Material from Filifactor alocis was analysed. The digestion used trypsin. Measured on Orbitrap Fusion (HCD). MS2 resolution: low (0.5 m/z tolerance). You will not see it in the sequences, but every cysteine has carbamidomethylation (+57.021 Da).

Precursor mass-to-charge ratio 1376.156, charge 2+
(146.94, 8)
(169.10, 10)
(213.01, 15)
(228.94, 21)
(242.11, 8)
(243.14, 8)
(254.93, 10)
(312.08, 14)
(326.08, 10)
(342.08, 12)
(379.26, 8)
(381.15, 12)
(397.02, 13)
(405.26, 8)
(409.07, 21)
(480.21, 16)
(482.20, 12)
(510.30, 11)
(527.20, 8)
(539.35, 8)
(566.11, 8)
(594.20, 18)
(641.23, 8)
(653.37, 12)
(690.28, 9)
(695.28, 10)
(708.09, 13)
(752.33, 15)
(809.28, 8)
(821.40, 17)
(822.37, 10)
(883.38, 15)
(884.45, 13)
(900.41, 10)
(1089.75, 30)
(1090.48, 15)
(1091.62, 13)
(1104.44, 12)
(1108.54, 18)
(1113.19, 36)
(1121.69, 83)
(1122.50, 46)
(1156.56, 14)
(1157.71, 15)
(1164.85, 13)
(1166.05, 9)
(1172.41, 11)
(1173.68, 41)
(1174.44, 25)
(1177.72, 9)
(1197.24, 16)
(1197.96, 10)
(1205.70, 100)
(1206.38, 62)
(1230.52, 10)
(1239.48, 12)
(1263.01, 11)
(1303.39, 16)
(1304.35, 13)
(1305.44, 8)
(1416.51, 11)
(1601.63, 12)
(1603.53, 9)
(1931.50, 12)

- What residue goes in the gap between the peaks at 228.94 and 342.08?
  The two peaks differ by 113.14; this matches leucine or isoleucine (L/I), residue mass 113.08.

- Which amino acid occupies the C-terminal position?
  Lysine, K.

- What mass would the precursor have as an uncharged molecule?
  The calculation (m/z − 1.00728) × 2 returns 2750.297 Da.

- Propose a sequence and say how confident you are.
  {"IDIPAPDVNTNGQIM(+15.99)SWMVDEYVK": "98%"}

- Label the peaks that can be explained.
  146.94 (y1); 409.07 (y3); 653.37 (y5); 752.33 (y6); 883.38 (y7); 1156.56 (y9); 1303.39 (y10); 1416.51 (y11); 1601.63 (y13); 1121.69 (y19²⁺); 1205.70 (y21²⁺); 228.94 (b2); 342.08 (b3); 510.30 (b5); 821.40 (b8); 482.20 (a5); 822.37 (b8 iso1); 1304.35 (y10 iso1)

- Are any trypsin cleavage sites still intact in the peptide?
  No.

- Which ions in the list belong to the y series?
  y1, y3, y5, y6, y7, y9, y10, y11, y13, y19 and y21.

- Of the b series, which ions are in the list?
  b2, b3, b5 and b8.

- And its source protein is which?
  Glutamate dehydrogenase (gluD, D6GU59), residues 140 to 163.